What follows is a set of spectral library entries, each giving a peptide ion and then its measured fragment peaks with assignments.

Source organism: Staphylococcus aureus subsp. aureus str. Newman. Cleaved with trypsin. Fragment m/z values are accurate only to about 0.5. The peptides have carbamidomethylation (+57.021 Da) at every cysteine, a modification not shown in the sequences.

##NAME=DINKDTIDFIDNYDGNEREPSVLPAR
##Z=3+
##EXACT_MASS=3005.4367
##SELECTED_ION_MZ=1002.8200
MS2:
Peak: 586.3 / 11 b5
Peak: 663.1 / 79 y12²⁺
Peak: 663.8 / 18
Peak: 739.6 / 12 y7
Peak: 782.5 / 9 b7-H2O
Peak: 802.2 / 14 y14²⁺
Peak: 859.3 / 94 y15²⁺
Peak: 860.2 / 24
Peak: 889.0 / 16 y23³⁺ or b23³⁺
Peak: 889.6 / 13
Peak: 915.5 / 14 b8
Peak: 916.6 / 36 y16²⁺
Peak: 921.3 / 18
Peak: 927.3 / 52 b16²⁺ or y24³⁺
Peak: 964.8 / 22 y25³⁺ or y17-NH3²⁺
Peak: 973.3 / 20 y17²⁺
Peak: 977.0 / 9
Peak: 978.6 / 8
Peak: 991.8 / 26 b17²⁺
Peak: 1046.8 / 81 y18²⁺
Peak: 1047.5 / 25
Peak: 1060.0 / 8
Peak: 1104.3 / 88 y19²⁺
Peak: 1105.2 / 32
Peak: 1113.4 / 9
Peak: 1161.0 / 26 y20²⁺
Peak: 1161.9 / 12
Peak: 1170.3 / 10
Peak: 1188.5 / 14
Peak: 1211.4 / 64 y21²⁺
Peak: 1212.2 / 26
Peak: 1260.4 / 19
Peak: 1269.0 / 100 y22²⁺
Peak: 1269.6 / 48
Peak: 1270.2 / 10
Peak: 1290.7 / 10 b11
Peak: 1291.7 / 13
Peak: 1324.4 / 8
Peak: 1333.1 / 19
Peak: 1390.5 / 21
Chance of being right: 99%

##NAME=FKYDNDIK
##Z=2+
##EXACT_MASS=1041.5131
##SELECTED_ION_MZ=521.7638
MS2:
Peak: 231.2 / 4
Peak: 242.2 / 3 y2-H2O
Peak: 252.2 / 4
Peak: 260.1 / 34 y2
Peak: 262.1 / 3
Peak: 276.1 / 16 b2
Peak: 357.3 / 3 y3-H2O
Peak: 375.2 / 8 y3
Peak: 393.3 / 7
Peak: 398.4 / 4
Peak: 407.6 / 4
Peak: 439.2 / 6 b3
Peak: 448.3 / 14 y7²⁺
Peak: 489.3 / 9 y4
Peak: 503.4 / 20
Peak: 504.2 / 34
Peak: 505.3 / 14
Peak: 509.6 / 11
Peak: 512.5 / 44 p-H2O²⁺
Peak: 513.3 / 18
Peak: 554.3 / 6 b4
Peak: 573.3 / 4
Peak: 604.3 / 12 y5
Peak: 629.4 / 3
Peak: 636.2 / 3
Peak: 660.3 / 3
Peak: 662.3 / 4
Peak: 664.1 / 4
Peak: 680.5 / 3
Peak: 686.4 / 3
Peak: 713.6 / 3
Peak: 765.4 / 3 b6-H2O
Peak: 766.7 / 13
Peak: 767.4 / 100 y6
Peak: 768.4 / 4 y6 13C
Peak: 782.8 / 5
Peak: 783.4 / 69 b6
Peak: 784.4 / 3 b6 13C
Peak: 814.4 / 4
Peak: 896.4 / 11 b7
Chance of being right: 99%